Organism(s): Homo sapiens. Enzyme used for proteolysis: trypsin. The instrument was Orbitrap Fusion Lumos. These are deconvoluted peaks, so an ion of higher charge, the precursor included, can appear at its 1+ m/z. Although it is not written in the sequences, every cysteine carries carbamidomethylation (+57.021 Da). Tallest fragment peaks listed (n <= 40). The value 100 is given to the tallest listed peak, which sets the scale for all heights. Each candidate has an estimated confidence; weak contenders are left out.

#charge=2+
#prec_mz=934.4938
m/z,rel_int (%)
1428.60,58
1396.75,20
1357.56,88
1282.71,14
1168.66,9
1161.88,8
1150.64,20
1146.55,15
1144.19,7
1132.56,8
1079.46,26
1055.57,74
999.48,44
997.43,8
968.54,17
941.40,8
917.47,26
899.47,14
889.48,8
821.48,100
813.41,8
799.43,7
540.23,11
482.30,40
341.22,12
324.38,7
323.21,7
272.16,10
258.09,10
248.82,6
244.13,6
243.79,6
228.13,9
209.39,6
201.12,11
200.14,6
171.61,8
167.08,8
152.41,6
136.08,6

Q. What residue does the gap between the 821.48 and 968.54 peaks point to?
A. Between the peaks lies a gap of 147.06, matching phenylalanine (F), for which the residue mass is 147.07.

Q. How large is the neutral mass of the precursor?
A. It comes to 1866.973 Da, via (m/z − 1.00728) × 2.

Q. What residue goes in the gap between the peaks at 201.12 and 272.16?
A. The residue matching the gap of 71.04 is alanine (A), residue mass 71.04.

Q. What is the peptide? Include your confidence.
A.
#1 SLAEANNLSFPLEPLSR(+10)	0.99

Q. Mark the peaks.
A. y4 482.30 | y7 821.48 | y8 968.54 | y9 1055.57 | y10 1168.66 | y11 1282.71 | y12 1396.75 | b2 201.12 | b3 272.16 | b8 813.41 | y10-H2O 1150.64 | internal-NL-CO 200.14 | internal-NL 228.13

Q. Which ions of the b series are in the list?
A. b2, b3 and b8.

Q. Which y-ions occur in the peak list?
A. y4, y7, y8, y9, y10, y11 and y12.

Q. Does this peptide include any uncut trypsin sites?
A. Missed cleavages: none.

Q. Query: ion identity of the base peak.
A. m/z 821.48 is assigned as y7, that is, the last 7 residues (PLEPLSR), charge 1+.